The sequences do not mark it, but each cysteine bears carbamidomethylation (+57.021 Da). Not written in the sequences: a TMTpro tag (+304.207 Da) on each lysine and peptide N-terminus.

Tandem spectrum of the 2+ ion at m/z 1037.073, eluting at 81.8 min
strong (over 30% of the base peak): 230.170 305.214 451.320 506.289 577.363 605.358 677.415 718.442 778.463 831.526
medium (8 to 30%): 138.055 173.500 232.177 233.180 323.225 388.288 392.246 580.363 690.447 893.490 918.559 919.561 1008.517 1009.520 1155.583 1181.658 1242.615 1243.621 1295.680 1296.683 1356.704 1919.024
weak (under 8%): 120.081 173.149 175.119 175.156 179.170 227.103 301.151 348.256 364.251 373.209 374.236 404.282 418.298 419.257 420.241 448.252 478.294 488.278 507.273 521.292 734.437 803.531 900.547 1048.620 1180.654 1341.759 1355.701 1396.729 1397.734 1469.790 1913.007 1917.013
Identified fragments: 677.415 [y3], 605.358 [b3], 718.442 [b4], 451.320 [y1], 506.289 [b2], 577.363 [a3], 305.214 [whole tag], 831.526 [b5], 778.463 [y4], 392.246 [b1], 893.490 [y5], 919.561 [b6 M+1], 1242.615 [y8], 690.447 [a4], 918.559 [b6], 1155.583 [y7], 1356.704 [y9 M+1], 580.363 [y2], 1009.520 [y6 M+1], 1295.680 [b9], 1008.517 [y6], 900.547 [b6-H2O], 478.294 [a2], 1397.734 [b10 M+1], 364.251 [a1], 1355.701 [y9], 488.278 [b2-H2O], 803.531 [a5], 227.103 [internal PE], 120.081 [imm F], 1180.654 [b8], 1396.729 [b10]
Sequence: SNVLLSFDDTPEK 99%
Modified residues: only the fixed ones | Intensity explained: 72% | Protein: Tuberin (Tsc2, P49816) | Protein's organism: Rattus norvegicus | Precursor neutral mass: 2072.131 Da | Order not fixed by the main ion series: none

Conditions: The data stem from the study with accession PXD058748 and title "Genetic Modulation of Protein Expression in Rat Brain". The biological material was derived from Rattus norvegicus. Peptides were generated by digestion with trypsin. The peptide ions were fragmented by HCD; the mass spectrometer was Orbitrap Fusion.